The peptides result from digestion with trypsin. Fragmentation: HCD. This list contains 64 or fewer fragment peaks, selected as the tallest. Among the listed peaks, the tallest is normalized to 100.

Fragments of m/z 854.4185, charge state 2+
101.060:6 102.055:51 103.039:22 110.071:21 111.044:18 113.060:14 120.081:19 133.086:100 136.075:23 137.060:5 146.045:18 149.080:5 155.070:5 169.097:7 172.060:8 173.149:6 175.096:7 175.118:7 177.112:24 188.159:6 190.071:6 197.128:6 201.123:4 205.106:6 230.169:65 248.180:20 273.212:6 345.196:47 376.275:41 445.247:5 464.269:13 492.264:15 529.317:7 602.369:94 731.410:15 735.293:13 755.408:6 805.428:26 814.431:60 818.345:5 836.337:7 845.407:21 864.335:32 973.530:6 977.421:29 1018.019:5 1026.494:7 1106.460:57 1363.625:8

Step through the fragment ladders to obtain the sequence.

The uncharged mass of the precursor at m/z 854.4185 (2+) is 1706.822 Da.

y ladder as read from the C-terminus, with water plus a proton (19.018) as the base:
y1 376.275: +357.257 = K(+229.16)
y3 602.369: +226.094 = tentatively E + P, order unknown
y4 731.410: +129.041 = E
y6 973.530: +242.120 = tentatively E + L/I, or N + Q, order unknown
y? 1363.625: +390.095 = an open gap
The last y ion falls 344.20 short of MH+, which corresponds to D with the terminal +229.16

b series read N-terminus first; origin at a proton (1.007):
b1 345.196: +344.189 = D with the terminal +229.16
b2 492.264: +147.068 = F
b3 735.293: +243.029 = Y(+79.97)
b4 864.335: +129.042 = E
b5 977.421: +113.086 = L/I
b6 1106.460: +129.039 = E
Last b -> MH+ - H2O (whole peptide): 583.36 = an open gap

These steps get as far as (+229.16)-DFY(+79.97)ELE[gap 226.094]K(+229.16), leaving the gaps open. L is written for L/I.

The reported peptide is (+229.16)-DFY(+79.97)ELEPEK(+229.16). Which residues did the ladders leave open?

The gap of 226.094 is PE, calculated 226.095.
The whole peptide comes to 1706.821 Da, against 1706.822 measured.

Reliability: 99%
Fragment matches: 376.275 = y1 +K(+229.16) | 602.369 = y3 +PE | 731.410 = y4 +E | 973.530 = y6 +EL | 1363.625 = y8 +FY(+79.97) | 345.196 = b1 +(+229.16)-D | 492.264 = b2 +F | 735.293 = b3 +Y(+79.97) | 864.335 = b4 +E | 977.421 = b5 +L | 1106.460 = b6 +E | 464.269 = a2 | 836.337 = a4 | 805.428 = precursor-H3PO4++ | 845.407 = precursor-H2O++ | 102.055 = imm. E | 120.081 = imm. F | 136.075 = imm. Y | 230.169 = cleaved tag